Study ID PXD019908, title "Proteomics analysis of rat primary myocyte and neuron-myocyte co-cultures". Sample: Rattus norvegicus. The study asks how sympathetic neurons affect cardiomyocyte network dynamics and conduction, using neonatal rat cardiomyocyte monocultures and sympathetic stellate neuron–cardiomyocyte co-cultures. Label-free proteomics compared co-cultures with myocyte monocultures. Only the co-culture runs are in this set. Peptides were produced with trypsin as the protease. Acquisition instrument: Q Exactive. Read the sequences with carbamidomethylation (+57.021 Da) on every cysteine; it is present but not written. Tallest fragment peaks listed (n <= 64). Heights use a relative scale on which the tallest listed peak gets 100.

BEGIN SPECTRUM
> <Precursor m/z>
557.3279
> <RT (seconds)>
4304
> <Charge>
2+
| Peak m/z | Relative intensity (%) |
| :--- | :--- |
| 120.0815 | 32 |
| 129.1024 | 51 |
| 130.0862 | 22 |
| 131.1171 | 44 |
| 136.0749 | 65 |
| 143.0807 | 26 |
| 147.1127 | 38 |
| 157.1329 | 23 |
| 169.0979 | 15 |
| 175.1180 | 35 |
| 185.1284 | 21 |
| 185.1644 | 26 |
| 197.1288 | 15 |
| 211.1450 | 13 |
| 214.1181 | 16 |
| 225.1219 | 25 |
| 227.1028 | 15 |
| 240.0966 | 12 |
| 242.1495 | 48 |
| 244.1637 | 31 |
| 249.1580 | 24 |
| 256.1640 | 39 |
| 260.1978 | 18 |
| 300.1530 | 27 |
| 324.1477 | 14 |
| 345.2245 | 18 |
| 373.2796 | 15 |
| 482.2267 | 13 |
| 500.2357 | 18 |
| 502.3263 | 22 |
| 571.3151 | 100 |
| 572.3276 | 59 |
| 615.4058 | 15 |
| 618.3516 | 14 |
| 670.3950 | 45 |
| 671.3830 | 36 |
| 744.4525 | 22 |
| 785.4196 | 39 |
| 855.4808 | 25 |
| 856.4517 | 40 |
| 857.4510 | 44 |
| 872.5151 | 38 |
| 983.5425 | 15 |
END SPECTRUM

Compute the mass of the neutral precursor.
Take the m/z, subtract 1.00728, multiply what remains by 2, and you get 1112.641 Da.

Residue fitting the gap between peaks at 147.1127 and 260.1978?
The residue mass of leucine or isoleucine (L/I) is 113.0841, which matches the gap of 113.0851.

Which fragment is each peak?
y1 +K = 147.1127; y2 +L = 260.1978; y3 +I = 373.2796; y4 +E = 502.3263; y5 +I = 615.4058; y6 +E = 744.4525; y7 +Q = 872.5151; b2 +LQ = 242.1495; y1-H2O = 129.1024; y1-NH3 = 130.0862; y7-NH3 = 855.4808; y8-NH3 = 983.5425; b2-NH3 = 225.1219; b4-NH3 = 482.2267; internal QEIE = 500.2357

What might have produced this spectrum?
LQQEIEILK
Estimated probability: 99%
Not ruled out: n/a
Probably co-isolated: AALADVPELGR/2 at m/z 556.31, with b2 = 143.0807; y1 = 175.1180; b3 = 256.1640; y3 = 345.2245; y7 = 785.4196; y8 = 856.4517